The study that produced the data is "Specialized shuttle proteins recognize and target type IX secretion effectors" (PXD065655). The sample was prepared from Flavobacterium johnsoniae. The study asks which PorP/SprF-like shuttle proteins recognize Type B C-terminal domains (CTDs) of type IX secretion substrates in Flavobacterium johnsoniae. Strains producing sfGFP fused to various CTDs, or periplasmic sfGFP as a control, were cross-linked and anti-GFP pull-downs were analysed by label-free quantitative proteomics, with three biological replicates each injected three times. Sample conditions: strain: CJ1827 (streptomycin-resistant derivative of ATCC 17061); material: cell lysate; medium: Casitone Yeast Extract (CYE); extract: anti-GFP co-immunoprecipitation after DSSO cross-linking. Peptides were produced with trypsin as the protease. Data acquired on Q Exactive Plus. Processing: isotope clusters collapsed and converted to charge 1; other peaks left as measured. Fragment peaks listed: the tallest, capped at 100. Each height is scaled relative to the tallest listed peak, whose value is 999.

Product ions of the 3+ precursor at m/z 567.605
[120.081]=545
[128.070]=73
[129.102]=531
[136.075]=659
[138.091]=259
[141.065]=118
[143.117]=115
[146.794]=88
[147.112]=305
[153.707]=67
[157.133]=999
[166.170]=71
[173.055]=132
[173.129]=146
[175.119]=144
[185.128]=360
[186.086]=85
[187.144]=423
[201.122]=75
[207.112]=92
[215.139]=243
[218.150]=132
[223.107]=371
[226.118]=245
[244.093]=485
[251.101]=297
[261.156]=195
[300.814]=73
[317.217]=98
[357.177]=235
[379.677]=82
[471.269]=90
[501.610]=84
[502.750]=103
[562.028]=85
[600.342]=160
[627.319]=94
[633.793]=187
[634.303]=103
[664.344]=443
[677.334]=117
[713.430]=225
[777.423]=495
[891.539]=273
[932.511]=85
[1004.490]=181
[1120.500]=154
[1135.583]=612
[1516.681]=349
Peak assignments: 147.112: y1, 218.150: y2, 317.217: y3, 1004.490: y9, 502.750: y9^2, 633.793: y11^2, 1516.681: y13, 185.128: b2, 129.102: y1-H2O, 201.122: y2-NH3, 157.133: a2, 120.081: imm(F), 136.075: imm(Y)
Peptide call: AISYFDN[+0.9840]DKDVDVAK
Probability correct: 0.80
Runners-up: none of these, probability 0.20